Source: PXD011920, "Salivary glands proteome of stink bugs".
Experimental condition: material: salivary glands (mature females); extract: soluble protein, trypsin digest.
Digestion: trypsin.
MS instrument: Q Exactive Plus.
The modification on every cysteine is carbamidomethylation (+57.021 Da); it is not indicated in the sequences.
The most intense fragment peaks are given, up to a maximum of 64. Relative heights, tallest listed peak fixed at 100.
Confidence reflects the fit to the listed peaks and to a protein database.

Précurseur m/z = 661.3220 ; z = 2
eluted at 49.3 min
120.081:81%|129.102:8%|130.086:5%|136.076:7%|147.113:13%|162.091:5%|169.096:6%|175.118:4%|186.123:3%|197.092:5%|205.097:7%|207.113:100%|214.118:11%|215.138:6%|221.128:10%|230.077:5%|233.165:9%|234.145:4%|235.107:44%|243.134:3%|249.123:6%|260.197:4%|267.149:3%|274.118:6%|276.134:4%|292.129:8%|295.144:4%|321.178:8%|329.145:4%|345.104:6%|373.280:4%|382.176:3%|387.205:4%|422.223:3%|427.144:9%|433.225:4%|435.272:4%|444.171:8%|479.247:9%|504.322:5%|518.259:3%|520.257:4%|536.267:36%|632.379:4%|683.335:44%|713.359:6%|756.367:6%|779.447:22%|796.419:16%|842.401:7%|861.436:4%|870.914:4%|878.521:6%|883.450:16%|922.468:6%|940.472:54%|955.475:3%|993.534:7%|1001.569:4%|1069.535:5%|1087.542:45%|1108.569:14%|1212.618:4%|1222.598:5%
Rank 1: SFFGSLFGGTSSK [near certain]
Monoisotopic mass: 1320.6350 Da; Bonds covered: 11 of 12; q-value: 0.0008; Measured neutral mass: 1320.629 Da; Stretches of unproven order: S1-F2
Annotation: a2 (207.113); immonium F (120.081); y10 (940.472); y11 (1087.542); y7 (683.335); b2 (235.107); y6 (536.267); y9 (883.450); y8 (796.419); y1 (147.113); y5 (479.247); internal FGS (292.129); y3 (321.178); y1-18 (129.102); internal FG (205.097); internal FGS-18 (274.118); y10-18 (922.468); y1-17 (130.086); y11-18 (1069.535); y2 (234.145); y9-18^2 (433.225); internal FF (295.144); b3 (382.176); y4 (422.223); internal FF-28 (267.149); y6-18 (518.259)